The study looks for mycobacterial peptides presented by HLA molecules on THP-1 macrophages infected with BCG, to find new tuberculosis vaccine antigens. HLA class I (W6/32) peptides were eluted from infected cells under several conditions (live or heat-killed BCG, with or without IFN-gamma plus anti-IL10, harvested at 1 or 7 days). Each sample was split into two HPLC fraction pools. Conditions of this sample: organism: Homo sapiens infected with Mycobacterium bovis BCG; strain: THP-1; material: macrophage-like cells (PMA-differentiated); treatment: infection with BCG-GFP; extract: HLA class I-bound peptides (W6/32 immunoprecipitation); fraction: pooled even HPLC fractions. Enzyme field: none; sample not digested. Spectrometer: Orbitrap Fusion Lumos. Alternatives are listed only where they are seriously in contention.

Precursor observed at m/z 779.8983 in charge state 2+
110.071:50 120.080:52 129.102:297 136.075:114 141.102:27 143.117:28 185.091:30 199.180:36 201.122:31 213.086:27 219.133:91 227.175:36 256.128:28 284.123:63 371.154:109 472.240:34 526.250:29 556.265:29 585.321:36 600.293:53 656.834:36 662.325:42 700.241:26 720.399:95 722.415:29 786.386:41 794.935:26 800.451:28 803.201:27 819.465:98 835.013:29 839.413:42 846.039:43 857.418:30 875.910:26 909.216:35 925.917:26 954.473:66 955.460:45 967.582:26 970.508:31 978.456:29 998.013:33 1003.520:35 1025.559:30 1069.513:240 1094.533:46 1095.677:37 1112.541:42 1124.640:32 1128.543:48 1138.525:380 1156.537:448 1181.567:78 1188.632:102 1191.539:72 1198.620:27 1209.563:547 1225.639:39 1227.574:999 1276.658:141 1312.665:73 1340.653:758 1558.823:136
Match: DPASPLRM(ox)ANSALIS
Match confidence: 99%
PTMs: oxidation on M8
Formula: C65H111N19O23S
Theoretical neutral mass: 1557.7821 Da
Precursor mass error: -0.0 ppm
Share of listed intensity explained: 68%
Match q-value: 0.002
Measured neutral mass: 1557.782 Da
Order taken from the database: D1-P2, P5-A9, I14-S15
Matched peaks: y2 = 219.133 | y11 = 1188.632 | b2 = 213.086 | b3 = 284.123 | b4 = 371.154 | b9 = 955.460 | b10 = 1069.513 | b11 = 1156.537 | b12 = 1227.574 | b13 = 1340.653 | y2-H2O = 201.122 | y11-CH4SO = 1124.640 | b10-H2O²⁺ = 526.250 | b11-H2O = 1138.525 | b12-H2O = 1209.563 | b13-CH4SO = 1276.658 | b13-NH3²⁺ = 662.325 | a2 = 185.091 | a3 = 256.128 | a11 = 1128.543 | a13 = 1312.665 | internal-LI-CO = 199.180 | internal-LI = 227.175